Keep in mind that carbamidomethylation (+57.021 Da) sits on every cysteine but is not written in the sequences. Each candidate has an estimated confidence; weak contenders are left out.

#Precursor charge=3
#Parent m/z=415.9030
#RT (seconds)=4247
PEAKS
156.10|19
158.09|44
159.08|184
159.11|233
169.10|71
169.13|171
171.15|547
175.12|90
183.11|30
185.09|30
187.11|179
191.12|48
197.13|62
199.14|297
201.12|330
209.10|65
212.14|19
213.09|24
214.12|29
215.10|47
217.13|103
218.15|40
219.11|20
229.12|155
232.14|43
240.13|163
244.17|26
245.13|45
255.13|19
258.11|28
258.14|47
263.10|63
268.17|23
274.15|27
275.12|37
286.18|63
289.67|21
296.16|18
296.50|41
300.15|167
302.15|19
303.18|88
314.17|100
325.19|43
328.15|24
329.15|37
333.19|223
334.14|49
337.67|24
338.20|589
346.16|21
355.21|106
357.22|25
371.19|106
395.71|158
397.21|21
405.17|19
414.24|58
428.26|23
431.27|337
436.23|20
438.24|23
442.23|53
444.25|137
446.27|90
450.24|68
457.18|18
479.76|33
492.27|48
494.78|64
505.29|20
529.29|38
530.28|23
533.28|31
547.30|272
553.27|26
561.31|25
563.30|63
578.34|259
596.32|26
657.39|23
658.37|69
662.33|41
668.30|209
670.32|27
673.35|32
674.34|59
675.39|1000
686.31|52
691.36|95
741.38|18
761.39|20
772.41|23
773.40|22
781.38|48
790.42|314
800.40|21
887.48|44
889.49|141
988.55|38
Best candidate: ASVVVDPFGARK 0.99
Precursor mass error: -0.4 ppm
Explained intensity: 40%
Cleavages seen: 7 of 11
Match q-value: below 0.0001
Species: Ruegeria pomeroyi
Observed mass: 1244.687 Da
Interpreted peaks:
159.08	b2
240.13	b3-H2O
258.14	b3
268.17	int. SVV-H2O
286.18	int. SVV
289.67	y5 2+
302.15	int. PFG
314.17	int. VVD
338.20	y6 2+
395.71	y7 2+
414.24	y4-NH3
431.27	y4
494.78	y9 2+
529.29	int. PFGAR
561.31	y5-NH3
578.34	y5
658.37	y6-NH3
675.39	y6
772.41	y7-H2O
790.42	y7
889.49	y8
988.55	y9
Looks chimeric with: DLAAAFDAPVQAHHAK, 4+, precursor 416.21. Ions: y2 218.15, b2 229.12, b3 300.15, y3 355.21, b4 371.19, b5 442.23, y4 492.27, y5 563.30, y6 691.36, y8 887.48

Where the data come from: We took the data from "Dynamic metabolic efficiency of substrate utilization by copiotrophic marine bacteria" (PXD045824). Organisms in this study: Alteromonas macleodii and Ruegeria pomeroyi DSS-3. Sample conditions: strain: DSS-3; material: cells; medium: acetate. Digestion: trypsin. The mass spectrometer was Orbitrap Fusion.